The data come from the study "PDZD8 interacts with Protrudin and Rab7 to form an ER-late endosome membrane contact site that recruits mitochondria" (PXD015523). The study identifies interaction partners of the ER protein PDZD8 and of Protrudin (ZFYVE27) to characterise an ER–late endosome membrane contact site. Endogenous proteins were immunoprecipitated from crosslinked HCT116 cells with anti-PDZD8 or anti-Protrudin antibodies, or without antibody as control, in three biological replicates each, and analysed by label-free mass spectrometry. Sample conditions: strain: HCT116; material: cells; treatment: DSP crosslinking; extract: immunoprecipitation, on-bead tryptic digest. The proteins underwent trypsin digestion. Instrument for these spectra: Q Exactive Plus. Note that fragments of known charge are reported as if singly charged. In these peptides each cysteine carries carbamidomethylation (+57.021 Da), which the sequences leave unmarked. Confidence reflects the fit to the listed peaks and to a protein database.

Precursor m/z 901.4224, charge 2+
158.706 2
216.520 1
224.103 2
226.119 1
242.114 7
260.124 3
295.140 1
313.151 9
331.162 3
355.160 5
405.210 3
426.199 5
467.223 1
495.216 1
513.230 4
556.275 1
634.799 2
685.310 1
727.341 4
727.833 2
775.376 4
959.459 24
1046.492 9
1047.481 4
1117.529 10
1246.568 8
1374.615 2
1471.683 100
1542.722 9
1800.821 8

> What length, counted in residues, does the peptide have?
A total of 18 residues.

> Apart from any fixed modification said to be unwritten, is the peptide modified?
No, none.

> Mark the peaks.
226.12 internal-APG
242.11 b_3-H2O
260.12 b_3
313.15 b_4-H2O
331.16 b_4
355.16 internal-PGAE
405.21 y_3
426.20 internal-PGAEA
467.22 b_6-H2O
513.23 internal-PGAEAS
556.28 b_7
685.31 b_8
727.34 y_14-H2O(2+)
727.83 y_14-NH3(2+)
775.38 y_6
959.46 y_8
1046.49 y_9
1117.53 y_10
1246.57 y_11
1471.68 y_14
1542.72 y_15

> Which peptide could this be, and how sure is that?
{"ASTAPGAEASPSPCITER": "99%"}

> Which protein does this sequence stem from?
ADP-ribosylation factor-like protein 6-interacting protein 4 (ARL6IP4, Q66PJ3), residues 46 to 63.

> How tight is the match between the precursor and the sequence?
The theoretical m/z is 901.4229, which gives an error of -0.5 ppm.

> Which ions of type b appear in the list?
b3, b4, b7 and b8.